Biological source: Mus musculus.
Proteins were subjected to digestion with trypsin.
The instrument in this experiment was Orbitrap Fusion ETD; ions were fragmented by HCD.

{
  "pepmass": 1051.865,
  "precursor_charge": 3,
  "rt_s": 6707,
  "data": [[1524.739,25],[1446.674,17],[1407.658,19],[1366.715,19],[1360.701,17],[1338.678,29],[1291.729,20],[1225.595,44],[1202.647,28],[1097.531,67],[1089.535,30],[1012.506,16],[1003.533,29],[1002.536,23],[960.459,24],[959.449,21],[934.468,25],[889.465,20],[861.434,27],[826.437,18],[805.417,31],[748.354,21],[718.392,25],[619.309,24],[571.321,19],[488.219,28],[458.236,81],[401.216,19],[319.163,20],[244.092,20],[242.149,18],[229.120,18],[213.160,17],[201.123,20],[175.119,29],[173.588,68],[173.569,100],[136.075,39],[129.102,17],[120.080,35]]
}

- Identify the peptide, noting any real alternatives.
  * IVYQDIEPMIVTVQDALQYESFIGPER (near certain)

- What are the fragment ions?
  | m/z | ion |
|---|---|
| 120.08 | F immonium |
| 136.08 | Y immonium |
| 175.12 | y1 |
| 201.12 | internal VT |
| 213.16 | b2 |
| 229.12 | internal DI |
| 242.15 | internal LQ |
| 244.09 | internal QD |
| 401.22 | y3 |
| 458.24 | y4 |
| 571.32 | y5 |
| 619.31 | b5 |
| 718.39 | y6 |
| 805.42 | y7 |
| 861.43 | b7 |
| 934.47 | y8 |
| 1089.54 | b9 |
| 1097.53 | y9 |
| 1225.60 | y10 |
| 1338.68 | y11 |
| 1524.74 | y13 |

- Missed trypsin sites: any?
  Missed sites: 0.

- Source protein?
  Aldehyde oxidase 3 (Aox3, G3X982), residues 691 to 717.

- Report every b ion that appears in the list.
  b2, b5, b7 and b9.